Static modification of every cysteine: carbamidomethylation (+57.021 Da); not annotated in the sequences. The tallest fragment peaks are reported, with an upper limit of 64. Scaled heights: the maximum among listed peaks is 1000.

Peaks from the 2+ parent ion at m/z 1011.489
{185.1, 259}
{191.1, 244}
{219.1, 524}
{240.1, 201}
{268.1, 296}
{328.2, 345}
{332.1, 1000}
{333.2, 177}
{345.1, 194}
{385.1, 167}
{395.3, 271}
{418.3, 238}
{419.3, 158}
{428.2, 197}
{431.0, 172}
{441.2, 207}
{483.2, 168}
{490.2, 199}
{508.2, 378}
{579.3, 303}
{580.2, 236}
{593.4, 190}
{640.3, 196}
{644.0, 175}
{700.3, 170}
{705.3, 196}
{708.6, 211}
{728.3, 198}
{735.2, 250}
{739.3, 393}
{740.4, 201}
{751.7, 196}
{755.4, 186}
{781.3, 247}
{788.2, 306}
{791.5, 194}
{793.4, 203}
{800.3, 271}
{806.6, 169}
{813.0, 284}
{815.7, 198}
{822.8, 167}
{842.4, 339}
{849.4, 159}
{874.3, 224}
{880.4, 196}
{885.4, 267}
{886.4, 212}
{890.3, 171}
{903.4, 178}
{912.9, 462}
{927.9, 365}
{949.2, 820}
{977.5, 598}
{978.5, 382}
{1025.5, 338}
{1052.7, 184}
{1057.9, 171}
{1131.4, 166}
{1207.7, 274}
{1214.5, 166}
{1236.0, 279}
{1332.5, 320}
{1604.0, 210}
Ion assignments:
395.3 y3 +TFK
508.2 y4 +L
579.3 y5 +A
739.3 y6 +C
219.1 b2 +M[+15.9949]A
332.1 b3 +I
191.1 a2
740.4 y6 isotope
Proposed sequence: M[+15.9949]AISGGSAGGYTTLCALTFK
Match confidence: 0.90
Molecular formula: C87H140N22O29S2
Intensity explained: 19%
From protein: Peptidase S9, prolyl oligopeptidase active site region (Tery_1371, Q115Z2)
Taxon: Trichodesmium erythraeum
Order not fixed by the main ion series: M1-A2, S4-L14, T18-K20

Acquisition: The sample analysed here came from Trichodesmium erythraeum IMS101. Recorded for this sample: strain: IMS101. Cleaved with trypsin. Source instrument: Orbitrap Fusion. Fragment masses are of low resolution, good to about 0.5 m/z.